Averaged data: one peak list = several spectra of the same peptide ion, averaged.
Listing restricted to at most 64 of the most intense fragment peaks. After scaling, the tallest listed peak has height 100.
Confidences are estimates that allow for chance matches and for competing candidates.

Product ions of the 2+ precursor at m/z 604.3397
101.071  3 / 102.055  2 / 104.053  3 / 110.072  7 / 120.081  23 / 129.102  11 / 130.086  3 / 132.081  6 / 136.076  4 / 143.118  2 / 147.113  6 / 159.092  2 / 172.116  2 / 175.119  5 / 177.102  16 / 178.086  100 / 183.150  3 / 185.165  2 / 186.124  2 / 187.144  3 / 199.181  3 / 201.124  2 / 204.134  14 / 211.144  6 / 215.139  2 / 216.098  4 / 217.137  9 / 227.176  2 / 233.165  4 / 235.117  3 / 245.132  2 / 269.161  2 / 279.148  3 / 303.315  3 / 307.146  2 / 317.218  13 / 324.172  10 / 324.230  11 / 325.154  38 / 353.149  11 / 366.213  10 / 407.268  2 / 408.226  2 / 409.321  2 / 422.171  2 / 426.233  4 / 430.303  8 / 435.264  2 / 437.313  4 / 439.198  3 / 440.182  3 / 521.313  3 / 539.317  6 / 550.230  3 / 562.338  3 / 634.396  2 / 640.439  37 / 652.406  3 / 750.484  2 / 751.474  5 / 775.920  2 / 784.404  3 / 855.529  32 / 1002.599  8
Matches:
* (cm)-FFSQPLLLGK - 99%
Chemical formula: C59H90N12O15 | Monoisotopic mass: 1206.6649 Da | Intensity explained: 72% | From protein: Malate dehydrogenase (mdh, P61889) | Residues whose order the peaks leave open: P5-L6
Peak annotations:
101.071  3 <imm(Q)> / 102.055  2 <none> / 104.053  3 <none> / 110.072  7 <none> / 120.081  23 <imm(F)> / 129.102  11 <y1-H2O> / 130.086  3 <y1-NH3> / 132.081  6 <none> / 136.076  4 <none> / 143.118  2 <none> / 147.113  6 <y1> / 159.092  2 <none> / 172.116  2 <none> / 175.119  5 <none> / 177.102  16 <none> / 178.086  100 <a1> / 183.150  3 <int PL-CO> / 185.165  2 <none> / 186.124  2 <y2-H2O> / 187.144  3 <none> / 199.181  3 <int LL-CO> / 201.124  2 <none> / 204.134  14 <y2> / 211.144  6 <int PL> / 215.139  2 <none> / 216.098  4 <int SQ> / 217.137  9 <none> / 227.176  2 <int LL> / 233.165  4 <none> / 235.117  3 <none> / 245.132  2 <none> / 269.161  2 <none> / 279.148  3 <none> / 303.315  3 <none> / 307.146  2 <none> / 317.218  13 <y3> / 324.172  10 <none> / 324.230  11 <int PLL> / 325.154  38 <a2> / 353.149  11 <b2> / 366.213  10 <none> / 407.268  2 <none> / 408.226  2 <none> / 409.321  2 <none> / 422.171  2 <b3-H2O> / 426.233  4 <int SQPL> / 430.303  8 <y4> / 435.264  2 <none> / 437.313  4 <int PLLL> / 439.198  3 <none> / 440.182  3 <b3> / 521.313  3 <none> / 539.317  6 <none> / 550.230  3 <b4-H2O> / 562.338  3 <none> / 634.396  2 <none> / 640.439  37 <y6> / 652.406  3 <none> / 750.484  2 <none> / 751.474  5 <y7-NH3> / 775.920  2 <none> / 784.404  3 <none> / 855.529  32 <y8> / 1002.599  8 <y9>

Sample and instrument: The sample is from Escherichia coli. The experiment used HCD for fragmentation.